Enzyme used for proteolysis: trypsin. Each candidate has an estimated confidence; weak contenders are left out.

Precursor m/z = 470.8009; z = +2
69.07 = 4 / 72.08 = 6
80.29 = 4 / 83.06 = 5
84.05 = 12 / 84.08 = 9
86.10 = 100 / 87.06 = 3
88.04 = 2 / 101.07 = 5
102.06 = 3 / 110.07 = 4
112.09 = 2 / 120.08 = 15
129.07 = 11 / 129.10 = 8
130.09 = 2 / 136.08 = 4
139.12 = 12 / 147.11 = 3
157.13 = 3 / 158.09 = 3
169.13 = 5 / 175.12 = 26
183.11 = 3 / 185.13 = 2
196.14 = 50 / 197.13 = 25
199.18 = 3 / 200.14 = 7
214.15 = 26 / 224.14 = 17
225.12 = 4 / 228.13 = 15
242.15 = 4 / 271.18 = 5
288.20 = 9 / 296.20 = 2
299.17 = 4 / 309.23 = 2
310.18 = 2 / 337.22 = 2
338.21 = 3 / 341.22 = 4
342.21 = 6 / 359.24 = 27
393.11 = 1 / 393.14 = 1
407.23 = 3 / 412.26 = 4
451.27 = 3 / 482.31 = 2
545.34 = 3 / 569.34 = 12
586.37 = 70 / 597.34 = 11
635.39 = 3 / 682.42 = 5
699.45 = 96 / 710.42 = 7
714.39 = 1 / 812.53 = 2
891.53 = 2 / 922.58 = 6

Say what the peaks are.
- imm(L/I), 86.10
- y6, 699.45
- y5, 586.37
- y3, 359.24
- y1, 175.12
- a2, 214.15
- b2-H2O, 224.14
- internal-IN, 228.13
- y5-NH3, 569.34
- imm(Q-NH3), 84.05
- y2, 288.20
- internal-IN-CO, 200.14
- y3-NH3, 342.21
- y2-NH3, 271.18
- y6-NH3, 682.42
- a1, 101.07
- b2, 242.15
- internal-NIA, 299.17
- internal-IIN, 341.22
- internal-INIA, 412.26
- b2-NH3, 225.12
- b6-H2O, 635.39
- b4-H2O, 451.27
- b3-NH3, 338.21
- internal-IA-CO, 157.13
- y1-NH3, 158.09
- imm(N), 87.06
- y7, 812.53
- imm(R-NH3), 112.09
- b3-H2O, 337.22
- internal-IA, 185.13

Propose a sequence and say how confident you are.
QIINIAIR (confident, 99%)

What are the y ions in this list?
y1, y2, y3, y5, y6 and y7.

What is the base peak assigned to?
The signal at m/z 86.10 corresponds to imm(L/I), namely the immonium ion of leucine or isoleucine.

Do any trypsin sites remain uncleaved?
Zero.

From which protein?
TPM domain-containing protein (G4VT07), residues 173 to 180; it is shared, with other genes numbering 1.